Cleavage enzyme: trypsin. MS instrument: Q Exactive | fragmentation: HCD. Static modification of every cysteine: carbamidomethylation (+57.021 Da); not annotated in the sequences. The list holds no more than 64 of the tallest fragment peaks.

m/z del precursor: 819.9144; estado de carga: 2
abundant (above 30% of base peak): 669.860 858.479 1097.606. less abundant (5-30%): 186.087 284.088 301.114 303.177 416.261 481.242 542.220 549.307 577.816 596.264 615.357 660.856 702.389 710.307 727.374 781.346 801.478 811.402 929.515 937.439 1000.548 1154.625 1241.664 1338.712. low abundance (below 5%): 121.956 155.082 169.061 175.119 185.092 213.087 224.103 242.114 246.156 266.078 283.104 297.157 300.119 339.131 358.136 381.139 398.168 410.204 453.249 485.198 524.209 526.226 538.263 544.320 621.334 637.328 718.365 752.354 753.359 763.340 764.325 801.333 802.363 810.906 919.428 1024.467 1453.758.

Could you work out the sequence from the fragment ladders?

At charge 2+, a precursor m/z of 819.9144 gives a neutral mass of 1637.814 Da.

The y series is read from the C-terminus and starts from water plus a proton (19.018):
y1 175.119: +156.101 = R
y2 246.156: +71.037 = A
y3 303.177: +57.021 = G
y4 416.261: +113.084 = L/I
y5 544.320: +128.059 = Q
y6 615.357: +71.037 = A
y7 702.389: +87.032 = S
y ion 858.479: +156.090 = a gap, perhaps R, or G + V
y ion 929.515: +71.036 = A
y ion 1000.548: +71.033 = A
y ion 1097.606: +97.058 = P
y ion 1154.625: +57.019 = G
y ion 1241.664: +87.039 = S
y ion 1338.712: +97.048 = P
The whole peptide (MH+) lies 300.11 above the last y ion, matching a gap, perhaps H + Y, or N + W

The b series goes from the N-terminus, and its starting value is a proton (1.007):
b2 186.087: +185.080 = a gap, perhaps A + N, or G + Q
b3 301.114: +115.027 = D
b4 398.168: +97.054 = P
b5 485.198: +87.030 = S
b6 542.220: +57.022 = G
b8 710.307: +168.087 = a gap, perhaps A + P
b9 781.346: +71.039 = A
b ion 937.439: +156.093 = a gap, perhaps R, or G + V
b ion 1024.467: +87.028 = S

Result: [185.080]DPSGPAA[156.093]SAQLGAR, incomplete where a mass is shown. L stands for leucine or isoleucine, which have the same mass.

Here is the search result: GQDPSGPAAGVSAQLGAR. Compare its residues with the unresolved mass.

185.080: GQ, 185.080 by calculation
156.093: GV, 156.090 by calculation
Total: 1637.812 Da calculated, 1637.814 Da from the precursor.

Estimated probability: 99%
Annotated peaks: y1 = 175.119; y2 = 246.156; y3 = 303.177; y4 = 416.261; y5 = 544.320; y6 = 615.357; y7 = 702.389; y9 = 858.479; y10 = 929.515; y11 = 1000.548; y12 = 1097.606; y12(2+) = 549.307; y13 = 1154.625; y13(2+) = 577.816; y14 = 1241.664; y14(2+) = 621.334; y15 = 1338.712; y15(2+) = 669.860; y16(2+) = 727.374; b2 = 186.087; b3 = 301.114; b4 = 398.168; b5 = 485.198; b6 = 542.220; b8 = 710.307; b9 = 781.346; b11 = 937.439; b12 = 1024.467; y15-H2O(2+) = 660.856; y16-H2O(2+) = 718.365; b2-NH3 = 169.061; b3-H2O = 283.104; b3-NH3 = 284.088; b4-NH3 = 381.139; b6-H2O = 524.209; b9-H2O = 763.340; b9-NH3 = 764.325; b11-H2O = 919.428; precursor-H2O(2+) = 810.906; precursor-NH3(2+) = 811.402; int GP = 155.082; int PS = 185.092; int DP = 213.087; int PSG-H2O = 224.103; int PSG = 242.114; int GPAA = 297.157; int DPS = 300.119; int PSGPA = 410.204; int PSGPAA = 481.242